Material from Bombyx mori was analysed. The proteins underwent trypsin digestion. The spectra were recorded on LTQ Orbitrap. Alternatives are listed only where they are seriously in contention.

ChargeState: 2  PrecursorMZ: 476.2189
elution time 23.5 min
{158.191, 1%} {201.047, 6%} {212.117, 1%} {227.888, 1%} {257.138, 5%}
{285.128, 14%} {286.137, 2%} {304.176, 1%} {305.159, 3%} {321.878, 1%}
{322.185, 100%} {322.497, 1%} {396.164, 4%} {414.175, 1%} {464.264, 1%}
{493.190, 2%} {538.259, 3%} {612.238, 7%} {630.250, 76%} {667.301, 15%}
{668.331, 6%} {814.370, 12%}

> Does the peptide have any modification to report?
Yes. Present: deamidation on Q3.

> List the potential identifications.
#1 HFQ[Deamidated]TDFR: 99%

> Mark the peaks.
257.138 = a2 | 304.176 = y2-H2O | 305.159 = y2-NH3 | 322.185 = y2 | 396.164 = b3-H2O | 414.175 = b3 | 493.190 = internal FQ[Deamidated]TD | 538.259 = y4 | 612.238 = b5-H2O | 630.250 = b5 | 667.301 = y5 | 814.370 = y6